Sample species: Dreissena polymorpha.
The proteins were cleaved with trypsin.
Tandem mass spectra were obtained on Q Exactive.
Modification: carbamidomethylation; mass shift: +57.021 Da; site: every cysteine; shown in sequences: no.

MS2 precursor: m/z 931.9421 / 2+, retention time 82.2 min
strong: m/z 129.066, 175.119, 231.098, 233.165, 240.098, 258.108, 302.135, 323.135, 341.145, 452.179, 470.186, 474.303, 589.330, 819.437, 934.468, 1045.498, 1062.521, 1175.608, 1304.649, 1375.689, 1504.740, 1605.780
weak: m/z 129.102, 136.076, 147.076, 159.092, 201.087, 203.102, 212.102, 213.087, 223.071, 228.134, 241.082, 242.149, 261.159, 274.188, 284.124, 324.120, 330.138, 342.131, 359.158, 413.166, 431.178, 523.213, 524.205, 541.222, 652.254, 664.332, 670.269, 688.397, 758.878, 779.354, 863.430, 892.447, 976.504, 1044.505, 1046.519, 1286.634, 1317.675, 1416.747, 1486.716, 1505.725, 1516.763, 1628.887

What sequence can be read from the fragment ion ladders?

The precursor's neutral mass is 1861.870 Da, given m/z 931.9421 and charge 2+.

Beginning at water plus a proton (19.018), read the y ions from the C-terminus:
y1 175.119: +156.101 = R
y2 274.188: +99.069 = V
y4 474.303: +200.115 = a gap (could be L/I + S, or T + V, in either order)
y5 589.330: +115.027 = D
y6 688.397: +99.067 = V
y7 819.437: +131.040 = M
y8 934.468: +115.031 = D
y9 1062.521: +128.053 = Q
y10 1175.608: +113.087 = L/I
y11 1304.649: +129.041 = E
y12 1375.689: +71.040 = A
y13 1504.740: +129.051 = E
y14 1605.780: +101.040 = T
The last y ion falls 257.10 short of MH+, which corresponds to a gap (could be A + W, or C(+57.02) + P, or E + Q, in either order)

Starting from a proton (1.007), the b series reads from the N-terminus:
b2 258.108: +257.101 = a gap (could be A + W, or C(+57.02) + P, or E + Q, in either order)
b3 359.158: +101.050 = T

From these steps alone: (257.101 Da)TEAELQDMVD(200.115 Da)VR. Leu and Ile weigh the same, so both are written L.

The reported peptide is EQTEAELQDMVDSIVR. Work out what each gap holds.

EQ weighs 257.101, for the gap of 257.101.
SI weighs 200.116, for the gap of 200.115.
Calculated mass 1861.873 Da; observed 1861.870 Da.

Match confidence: 99%
Matched peaks:
m/z 175.119: y1
m/z 274.188: y2
m/z 474.303: y4
m/z 589.330: y5
m/z 688.397: y6
m/z 819.437: y7
m/z 934.468: y8
m/z 1062.521: y9
m/z 1175.608: y10
m/z 1304.649: y11
m/z 1375.689: y12
m/z 1504.740: y13
m/z 1605.780: y14
m/z 258.108: b2
m/z 359.158: b3
m/z 1044.505: y9-H2O
m/z 1045.498: y9-NH3
m/z 1286.634: y11-H2O
m/z 1486.716: y13-H2O
m/z 240.098: b2-H2O
m/z 241.082: b2-NH3
m/z 341.145: b3-H2O
m/z 342.131: b3-NH3
m/z 470.186: b4-H2O
m/z 541.222: b5-H2O
m/z 670.269: b6-H2O
m/z 201.087: int(EA)
m/z 203.102: int(TE-CO)
m/z 213.087: int(TE-H2O)
m/z 231.098: int(TE)
m/z 242.149: int(LQ)
m/z 284.124: int(TEA-H2O)
m/z 302.135: int(TEA)
m/z 431.178: int(TEAE)